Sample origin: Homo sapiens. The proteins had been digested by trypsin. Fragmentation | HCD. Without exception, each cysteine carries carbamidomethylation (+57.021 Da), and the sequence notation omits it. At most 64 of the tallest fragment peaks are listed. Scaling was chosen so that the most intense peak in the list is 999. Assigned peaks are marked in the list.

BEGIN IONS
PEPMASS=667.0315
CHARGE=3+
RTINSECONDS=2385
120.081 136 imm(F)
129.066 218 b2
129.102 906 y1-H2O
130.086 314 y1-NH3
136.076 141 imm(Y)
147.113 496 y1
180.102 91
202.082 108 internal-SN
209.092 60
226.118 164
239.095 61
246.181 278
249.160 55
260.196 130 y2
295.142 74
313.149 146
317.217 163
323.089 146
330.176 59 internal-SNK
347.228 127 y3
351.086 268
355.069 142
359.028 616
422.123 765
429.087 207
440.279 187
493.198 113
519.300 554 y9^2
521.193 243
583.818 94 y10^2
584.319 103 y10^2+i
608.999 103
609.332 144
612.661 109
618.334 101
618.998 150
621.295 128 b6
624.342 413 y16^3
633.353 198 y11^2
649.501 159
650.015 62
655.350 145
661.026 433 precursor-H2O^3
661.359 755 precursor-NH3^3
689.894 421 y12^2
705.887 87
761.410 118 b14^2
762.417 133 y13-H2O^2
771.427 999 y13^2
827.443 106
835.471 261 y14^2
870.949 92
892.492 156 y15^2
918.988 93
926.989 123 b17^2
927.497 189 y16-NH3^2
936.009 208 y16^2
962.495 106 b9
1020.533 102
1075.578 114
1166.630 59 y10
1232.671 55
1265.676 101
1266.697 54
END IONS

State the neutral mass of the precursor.
Neutral mass: 1998.073 Da; formula: (m/z − 1.00728) × 3.

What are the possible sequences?
#1 GASNKYLVEFRAGKMSLK, almost certain